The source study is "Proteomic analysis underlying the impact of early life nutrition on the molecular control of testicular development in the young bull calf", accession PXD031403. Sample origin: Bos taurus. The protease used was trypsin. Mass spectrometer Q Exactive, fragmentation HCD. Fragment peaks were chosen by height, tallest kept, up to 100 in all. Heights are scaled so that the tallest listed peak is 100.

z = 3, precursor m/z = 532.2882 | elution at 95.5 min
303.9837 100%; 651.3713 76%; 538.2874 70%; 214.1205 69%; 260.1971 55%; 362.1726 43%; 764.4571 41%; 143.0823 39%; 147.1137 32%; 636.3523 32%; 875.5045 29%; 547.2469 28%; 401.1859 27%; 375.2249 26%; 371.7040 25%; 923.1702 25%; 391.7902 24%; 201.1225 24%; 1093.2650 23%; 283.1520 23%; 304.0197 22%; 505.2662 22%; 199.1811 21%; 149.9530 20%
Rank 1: AAAAPSSFQLLYDLK
Certainty: secure, 99%
Modifications: none; Molecular formula: C74H115N17O22; Precursor mass error: +1.6 ppm; Backbone bonds with an ion: 8 of 14; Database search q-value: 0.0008; Organism: Bos taurus; Order taken from the database: A4-Q9
Peak identities: [(651.37, "y5+"), (538.29, "y4+"), (214.12, "b3+"), (260.20, "y2+"), (764.46, "y6+"), (143.08, "b2+"), (147.11, "y1+"), (375.22, "y3+"), (505.27, "internal LLYD")]